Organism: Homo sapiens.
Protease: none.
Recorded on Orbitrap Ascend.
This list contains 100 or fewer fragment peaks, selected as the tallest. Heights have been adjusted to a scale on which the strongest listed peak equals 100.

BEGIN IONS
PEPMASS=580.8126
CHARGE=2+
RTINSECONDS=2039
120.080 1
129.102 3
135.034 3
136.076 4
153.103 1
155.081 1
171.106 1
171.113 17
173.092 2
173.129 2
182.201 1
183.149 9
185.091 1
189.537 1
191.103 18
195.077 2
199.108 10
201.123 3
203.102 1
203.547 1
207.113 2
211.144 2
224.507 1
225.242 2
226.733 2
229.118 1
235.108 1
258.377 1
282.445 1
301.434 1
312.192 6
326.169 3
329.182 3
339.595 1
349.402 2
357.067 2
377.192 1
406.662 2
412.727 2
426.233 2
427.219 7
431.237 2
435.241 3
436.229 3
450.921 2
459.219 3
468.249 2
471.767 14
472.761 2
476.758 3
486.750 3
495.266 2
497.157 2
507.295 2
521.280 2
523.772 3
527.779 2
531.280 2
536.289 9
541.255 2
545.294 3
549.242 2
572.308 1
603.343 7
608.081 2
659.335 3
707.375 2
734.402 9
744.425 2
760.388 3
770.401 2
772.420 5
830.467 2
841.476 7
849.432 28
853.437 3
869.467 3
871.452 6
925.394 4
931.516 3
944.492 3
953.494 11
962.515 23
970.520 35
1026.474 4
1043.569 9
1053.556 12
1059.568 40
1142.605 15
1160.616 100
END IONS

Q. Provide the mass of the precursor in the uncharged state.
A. 1159.611 Da, obtained as 2 × (m/z − 1.00728).

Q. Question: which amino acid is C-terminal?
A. A (alanine).

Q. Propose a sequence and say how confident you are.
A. TPIDSKTQVTA
Match confidence: 0.99

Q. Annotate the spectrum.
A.
- 171.11: a2
- 173.09: y2-H2O
- 173.13: internal VT-CO
- 183.15: internal PI-CO
- 191.10: y2
- 199.11: b2
- 201.12: internal VT
- 211.14: internal PI
- 229.12: internal ID
- 312.19: b3
- 326.17: internal PID
- 329.18: internal TQV
- 427.22: b4
- 436.23: b8^2
- 472.76: y9-H2O^2
- 476.76: b9-H2O^2
- 521.28: y10-H2O^2
- 527.78: b10-NH3^2
- 536.29: b10^2
- 734.40: y7
- 849.43: y8
- 853.44: b8-H2O
- 871.45: b8
- 953.49: b9-NH3
- 962.52: y9
- 970.52: b9
- 1053.56: b10-H2O
- 1059.57: y10
- 1160.62: precursor

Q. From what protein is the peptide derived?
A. Mucin-17 (MUC17, Q685J3), residues 1596 to 1606.

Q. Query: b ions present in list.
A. b2, b3, b4, b8, b9 and b10.

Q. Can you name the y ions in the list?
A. y2, y7, y8, y9 and y10.